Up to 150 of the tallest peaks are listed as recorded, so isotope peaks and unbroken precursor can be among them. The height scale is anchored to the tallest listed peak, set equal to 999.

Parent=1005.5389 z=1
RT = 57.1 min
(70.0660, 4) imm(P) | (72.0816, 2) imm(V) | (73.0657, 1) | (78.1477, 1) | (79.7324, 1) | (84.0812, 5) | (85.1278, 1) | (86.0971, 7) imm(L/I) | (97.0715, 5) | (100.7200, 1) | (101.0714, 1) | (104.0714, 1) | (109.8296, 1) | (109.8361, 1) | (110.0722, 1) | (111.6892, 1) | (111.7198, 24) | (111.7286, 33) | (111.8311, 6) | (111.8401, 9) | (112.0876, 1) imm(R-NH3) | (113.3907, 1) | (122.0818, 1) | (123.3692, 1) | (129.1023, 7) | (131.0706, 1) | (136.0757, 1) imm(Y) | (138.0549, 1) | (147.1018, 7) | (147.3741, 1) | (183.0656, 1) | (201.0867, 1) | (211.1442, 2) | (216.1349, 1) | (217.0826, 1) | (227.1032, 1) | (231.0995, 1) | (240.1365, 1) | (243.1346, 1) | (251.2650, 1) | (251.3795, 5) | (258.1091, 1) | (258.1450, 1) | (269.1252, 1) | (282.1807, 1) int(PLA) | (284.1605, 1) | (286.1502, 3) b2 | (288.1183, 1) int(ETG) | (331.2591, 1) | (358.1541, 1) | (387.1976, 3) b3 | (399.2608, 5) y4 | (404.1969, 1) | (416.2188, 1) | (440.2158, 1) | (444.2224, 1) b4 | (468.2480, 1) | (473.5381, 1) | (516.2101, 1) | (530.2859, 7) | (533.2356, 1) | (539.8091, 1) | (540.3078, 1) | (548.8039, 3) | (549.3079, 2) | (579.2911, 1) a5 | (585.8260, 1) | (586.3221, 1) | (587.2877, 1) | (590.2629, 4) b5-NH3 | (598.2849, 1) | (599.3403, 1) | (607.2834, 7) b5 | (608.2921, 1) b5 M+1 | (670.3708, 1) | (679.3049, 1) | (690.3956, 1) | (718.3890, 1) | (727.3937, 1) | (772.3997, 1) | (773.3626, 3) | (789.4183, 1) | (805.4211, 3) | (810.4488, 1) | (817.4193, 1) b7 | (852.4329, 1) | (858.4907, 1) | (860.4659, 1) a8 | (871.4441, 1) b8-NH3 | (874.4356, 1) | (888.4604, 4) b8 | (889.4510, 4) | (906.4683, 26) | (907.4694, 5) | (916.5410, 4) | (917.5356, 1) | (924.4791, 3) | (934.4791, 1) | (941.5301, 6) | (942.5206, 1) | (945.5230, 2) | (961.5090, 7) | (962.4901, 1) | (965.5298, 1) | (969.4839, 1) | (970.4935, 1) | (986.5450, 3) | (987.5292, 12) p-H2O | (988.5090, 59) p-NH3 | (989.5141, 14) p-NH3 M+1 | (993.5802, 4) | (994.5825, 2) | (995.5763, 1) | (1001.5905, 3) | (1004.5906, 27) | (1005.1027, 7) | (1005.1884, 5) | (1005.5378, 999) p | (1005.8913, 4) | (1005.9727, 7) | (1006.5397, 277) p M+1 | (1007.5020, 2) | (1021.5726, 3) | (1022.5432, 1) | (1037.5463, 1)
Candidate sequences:
1. RETGYPLAV (0.99)
Formula: C45H72N12O14; Precursor error: +2.5 ppm; Intensity explained: 82%; From protein: Ubiquitin carboxyl-terminal hydrolase 5 (USP5, P45974); Species: Homo sapiens; Neutral mass: 1004.532 Da; Order taken from the database: R1-E2, P6-L7

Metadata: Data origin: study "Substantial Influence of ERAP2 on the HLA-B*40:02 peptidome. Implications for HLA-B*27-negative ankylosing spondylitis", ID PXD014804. The sample was obtained from Homo sapiens. Experimental condition: strain: HMy2.C1R transfected with HLA-B*40:02; material: B lymphoblastoid cells; extract: HLA class I-bound peptides (W6/32 immunoaffinity, acid elution). A protease was not used on the sample before the peptides were measured. Fragmentation was carried out by HCD, with Q Exactive as the instrument.